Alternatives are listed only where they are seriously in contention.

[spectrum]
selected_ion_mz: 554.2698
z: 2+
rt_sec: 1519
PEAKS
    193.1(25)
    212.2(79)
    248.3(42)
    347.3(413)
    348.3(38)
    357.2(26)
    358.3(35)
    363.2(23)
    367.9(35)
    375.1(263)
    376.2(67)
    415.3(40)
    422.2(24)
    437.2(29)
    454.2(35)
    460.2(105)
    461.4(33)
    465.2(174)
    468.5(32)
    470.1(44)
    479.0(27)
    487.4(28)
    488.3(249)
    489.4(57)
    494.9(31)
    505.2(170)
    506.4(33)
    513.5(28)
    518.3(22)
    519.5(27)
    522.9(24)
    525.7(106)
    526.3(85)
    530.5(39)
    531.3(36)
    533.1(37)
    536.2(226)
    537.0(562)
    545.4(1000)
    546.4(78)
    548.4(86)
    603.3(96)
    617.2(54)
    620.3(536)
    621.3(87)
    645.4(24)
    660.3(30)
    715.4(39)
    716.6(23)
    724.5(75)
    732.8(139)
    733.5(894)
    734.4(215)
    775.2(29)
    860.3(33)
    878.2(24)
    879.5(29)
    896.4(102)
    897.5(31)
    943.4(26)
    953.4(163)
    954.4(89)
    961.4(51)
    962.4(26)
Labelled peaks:
* 248.3 = y2 +TK
* 376.2 = y3 +Q
* 505.2 = y4 +E
* 620.3 = y5 +D
* 733.5 = y6 +I
* 896.4 = y7 +Y
* 953.4 = y8 +G
* 525.7 = y9++ +P
* 212.2 = b3 +GPG
* 375.1 = b4 +Y
* 488.3 = b5 +I
* 603.3 = b6 +D
* 860.3 = b8 +EQ
* 961.4 = b9 +T
* 715.4 = y6-H2O
* 879.5 = y7-NH3
* 357.2 = b4-H2O
* 943.4 = b9-H2O
* 347.3 = a4
* 545.4 = parent-H2O++
* 489.4 = b5 isotope
* 506.4 = y4 isotope
* 621.3 = y5 isotope
* 734.4 = y6 isotope
* 897.5 = y7 isotope
* 954.4 = y8 isotope
* 962.4 = b9 isotope
Suggested sequence: GPGYIDEQTK
Probability: 0.99
Other candidates: nothing close
Modified residues: none | Elemental formula: C48H74N12O18 | Monoisotopic mass: 1106.5244 Da | Matched intensity: 67% | Observed mass: 1106.525 Da | Cleavage: one end was not made by the enzyme | Order not fixed by the main ion series: none

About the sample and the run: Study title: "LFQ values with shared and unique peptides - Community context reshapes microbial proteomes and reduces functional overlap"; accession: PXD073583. Cell pellets sonicated, proteins separated by SDS-PAGE with in-gel digestion, or S-Trap plus basic pH reversed-phase fractionation for pairwise pellets; supernatants enriched with StrataClean beads then gel. C18 nanoLC, CID data-dependent MS/MS on LTQ Orbitrap, Velos Pro or Elite. Sample details: medium: YCFA medium. enzyme=trypsin. Which fragmentation method? CID. Fragment masses are of low resolution, good to about 0.5 m/z.